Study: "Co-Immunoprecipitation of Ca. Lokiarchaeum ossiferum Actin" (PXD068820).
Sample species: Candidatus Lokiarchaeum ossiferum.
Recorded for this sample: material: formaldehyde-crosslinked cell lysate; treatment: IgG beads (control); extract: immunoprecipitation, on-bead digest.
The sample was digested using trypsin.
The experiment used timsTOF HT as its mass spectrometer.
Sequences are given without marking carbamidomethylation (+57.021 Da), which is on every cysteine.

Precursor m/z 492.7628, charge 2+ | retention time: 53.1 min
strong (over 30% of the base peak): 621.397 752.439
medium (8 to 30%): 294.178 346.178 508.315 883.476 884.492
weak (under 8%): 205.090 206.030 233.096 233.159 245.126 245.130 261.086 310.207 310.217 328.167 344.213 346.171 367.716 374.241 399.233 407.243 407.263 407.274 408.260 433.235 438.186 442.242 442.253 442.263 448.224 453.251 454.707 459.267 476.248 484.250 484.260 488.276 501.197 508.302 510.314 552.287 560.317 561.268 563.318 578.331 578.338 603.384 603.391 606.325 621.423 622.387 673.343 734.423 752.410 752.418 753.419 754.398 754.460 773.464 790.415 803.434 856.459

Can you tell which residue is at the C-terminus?
K, lysine.

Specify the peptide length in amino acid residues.
Residues: 8.

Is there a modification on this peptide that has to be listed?
Negative.

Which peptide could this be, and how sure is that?
TMMLTLFK
Estimated confidence: 0.99

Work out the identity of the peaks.
294.178	y2
407.263	y3
508.315	y4
621.397	y5
752.439	y6
883.476	y7
442.242	y7²⁺
233.096	b2
603.384	y5-H2O
734.423	y6-H2O
367.716	y6-H2O²⁺
433.235	y7-H2O²⁺
673.343	b6-H2O
484.250	precursor-NH3²⁺
245.130	internal-ML
328.167	internal-MLT-H2O
346.178	internal-MLT
459.267	internal-MLTL